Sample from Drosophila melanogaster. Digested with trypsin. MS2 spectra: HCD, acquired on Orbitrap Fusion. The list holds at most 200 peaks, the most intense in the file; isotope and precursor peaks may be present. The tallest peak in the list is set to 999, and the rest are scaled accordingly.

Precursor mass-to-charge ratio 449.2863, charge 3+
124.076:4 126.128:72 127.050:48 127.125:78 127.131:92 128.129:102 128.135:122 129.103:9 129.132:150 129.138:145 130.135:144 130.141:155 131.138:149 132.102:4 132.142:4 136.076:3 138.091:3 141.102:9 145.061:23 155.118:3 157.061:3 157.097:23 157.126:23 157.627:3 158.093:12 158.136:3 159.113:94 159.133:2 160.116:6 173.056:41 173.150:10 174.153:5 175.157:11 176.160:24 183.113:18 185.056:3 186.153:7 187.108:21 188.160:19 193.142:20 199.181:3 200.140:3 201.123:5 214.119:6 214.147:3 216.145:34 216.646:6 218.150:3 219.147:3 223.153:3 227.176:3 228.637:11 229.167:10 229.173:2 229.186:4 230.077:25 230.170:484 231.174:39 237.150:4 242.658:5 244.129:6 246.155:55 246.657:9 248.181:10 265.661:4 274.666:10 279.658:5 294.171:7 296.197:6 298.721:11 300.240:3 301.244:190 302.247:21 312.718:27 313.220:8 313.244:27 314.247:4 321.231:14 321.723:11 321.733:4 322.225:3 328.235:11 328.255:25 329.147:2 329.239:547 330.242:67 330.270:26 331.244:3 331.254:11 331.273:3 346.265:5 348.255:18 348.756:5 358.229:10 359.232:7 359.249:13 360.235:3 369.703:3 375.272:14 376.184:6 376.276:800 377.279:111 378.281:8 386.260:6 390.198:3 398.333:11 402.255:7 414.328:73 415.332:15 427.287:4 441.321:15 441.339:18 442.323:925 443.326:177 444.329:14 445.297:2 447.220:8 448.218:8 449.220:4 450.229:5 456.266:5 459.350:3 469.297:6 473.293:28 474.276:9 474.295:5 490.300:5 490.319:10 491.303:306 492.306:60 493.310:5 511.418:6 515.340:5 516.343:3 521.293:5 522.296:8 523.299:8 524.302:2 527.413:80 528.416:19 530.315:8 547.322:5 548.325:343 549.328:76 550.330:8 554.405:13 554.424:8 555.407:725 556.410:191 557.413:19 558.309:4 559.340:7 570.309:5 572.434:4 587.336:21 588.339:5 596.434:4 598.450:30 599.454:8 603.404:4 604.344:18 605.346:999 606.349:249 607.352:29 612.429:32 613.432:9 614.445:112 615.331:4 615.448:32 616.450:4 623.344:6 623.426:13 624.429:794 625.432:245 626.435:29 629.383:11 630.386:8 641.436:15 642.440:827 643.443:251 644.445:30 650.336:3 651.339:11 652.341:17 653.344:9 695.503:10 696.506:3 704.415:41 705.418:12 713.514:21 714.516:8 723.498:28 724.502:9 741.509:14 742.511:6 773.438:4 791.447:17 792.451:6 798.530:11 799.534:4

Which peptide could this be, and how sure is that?
[TMT6plex]-VLLSVGGDK[TMT6plex]
Estimated confidence: confident, 99%
Runners-up: -

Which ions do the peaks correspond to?
tag reporter at 126.128, tag reporter at 127.125, tag reporter at 127.131, tag reporter at 128.129, tag reporter at 128.135, internal-VG-CO at 129.103, tag reporter at 129.132, tag reporter at 129.138, tag reporter at 130.135, tag reporter at 130.141, tag reporter at 131.138, tag reporter M+1 at 132.142, internal-GD-CO at 145.061, internal-VG at 157.097, internal-SV-CO at 159.113, internal-SV-CO M+1 at 160.116, internal-GD at 173.056, internal-LS-H2O at 183.113, internal-SV at 187.108, internal-LL-CO at 199.181, internal-LS at 201.123, internal-VGG at 214.119, internal-LL at 227.176, internal-GGD at 230.077, whole tag at 230.170, whole tag M+1 at 231.174, y2-H2O++ at 237.150, internal-SVG at 244.129, y2++ at 246.155, y2++ M+1 at 246.657, y3-H2O++ at 265.661, y3++ at 274.666, y4-H2O++ at 294.171, a1 at 301.244, a1 M+1 at 302.247, internal-VGGD at 329.147, b1 at 329.239, b1 M+1 at 330.242, b1 M+2 at 331.244, y1-NH3 at 359.249, y1 at 376.276, y1 M+1 at 377.279, y1 M+2 at 378.281, a2 at 414.328, a2 M+1 at 415.332, b2 at 442.323, b2 M+1 at 443.326, b2 M+2 at 444.329, y2-H2O at 473.293, y2-NH3 at 474.276, y2-H2O M+1 at 474.295, y2 at 491.303, y2 M+1 at 492.306, y2 M+2 at 493.310, a3 at 527.413, a3 M+1 at 528.416, y3-H2O at 530.315, y3 at 548.325, y3 M+1 at 549.328, y3 M+2 at 550.330, b3 at 555.407, b3 M+1 at 556.410, b3 M+2 at 557.413, y4-H2O at 587.336, y4-H2O M+1 at 588.339, y4 at 605.346, y4 M+1 at 606.349, y4 M+2 at 607.352, a4 at 614.445, a4 M+1 at 615.448, a4 M+2 at 616.450, b4-H2O at 624.429, b4-H2O M+1 at 625.432, b4-H2O M+2 at 626.435, b4 at 642.440, b4 M+1 at 643.443, b4 M+2 at 644.445, y5 at 704.415, y5 M+1 at 705.418, a5 at 713.514, a5 M+1 at 714.516, b5-H2O at 723.498, b5-H2O M+1 at 724.502, b5 at 741.509, b5 M+1 at 742.511, y6-H2O at 773.438, y6 at 791.447, y6 M+1 at 792.451, b6 at 798.530, b6 M+1 at 799.534

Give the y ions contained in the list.
y1, y2, y3, y4, y5 and y6.

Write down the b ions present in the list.
b1, b2, b3, b4, b5 and b6.